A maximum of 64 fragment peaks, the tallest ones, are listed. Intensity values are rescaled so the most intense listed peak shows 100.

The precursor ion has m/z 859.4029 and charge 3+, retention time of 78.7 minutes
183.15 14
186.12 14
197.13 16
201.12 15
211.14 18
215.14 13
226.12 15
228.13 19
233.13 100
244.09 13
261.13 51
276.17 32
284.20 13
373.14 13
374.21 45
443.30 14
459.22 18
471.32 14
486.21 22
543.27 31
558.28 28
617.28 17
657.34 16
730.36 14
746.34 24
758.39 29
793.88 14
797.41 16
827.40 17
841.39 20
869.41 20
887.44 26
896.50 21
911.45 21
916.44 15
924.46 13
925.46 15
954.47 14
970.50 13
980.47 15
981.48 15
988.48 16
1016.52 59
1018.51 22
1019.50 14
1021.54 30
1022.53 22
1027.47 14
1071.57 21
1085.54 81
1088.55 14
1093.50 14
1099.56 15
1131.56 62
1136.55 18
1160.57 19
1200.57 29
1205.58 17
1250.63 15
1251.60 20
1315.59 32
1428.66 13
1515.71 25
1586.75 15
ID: M(ox)IINEELMASLDDPTETVVM(ox)HR
ID confidence: 0.99
Theoretical neutral mass: 2575.1968 Da; Intensity explained: 52%; Source protein: Eukaryotic translation initiation factor 3 subunit C (A0A7M7QF20); Residues: 789-810; Protein's organism: Nasonia vitripennis; Neutral mass: 2575.187 Da; Stretches of unproven order: M1-I2, N4-E5, L7-M8, M20-R22
Assigned peaks: b2-CH4SO 197.13, internal-SL 201.12, internal-IN 228.13, a2 233.13, internal-NE 244.09, b2 261.13, internal-NEE 373.14, b3 374.21, y3 459.22, y9++ 543.27, y4 558.28, y5 657.34, b6 746.34, y6 758.39, y14++ 793.88, y7 887.44, y8-H2O 970.50, y17++ 980.47, y8 988.48, y9-CH4SO 1021.54, y9 1085.54, y19-NH3++ 1093.50, y10 1200.57, y11-CH4SO 1251.60, y11 1315.59, y12 1428.66, y13 1515.71, y14 1586.75

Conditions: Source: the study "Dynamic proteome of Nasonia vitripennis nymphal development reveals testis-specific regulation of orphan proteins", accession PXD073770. The sample material stems from Nasonia vitripennis. Digestion of the proteins employed trypsin. Data were collected on Q Exactive HF.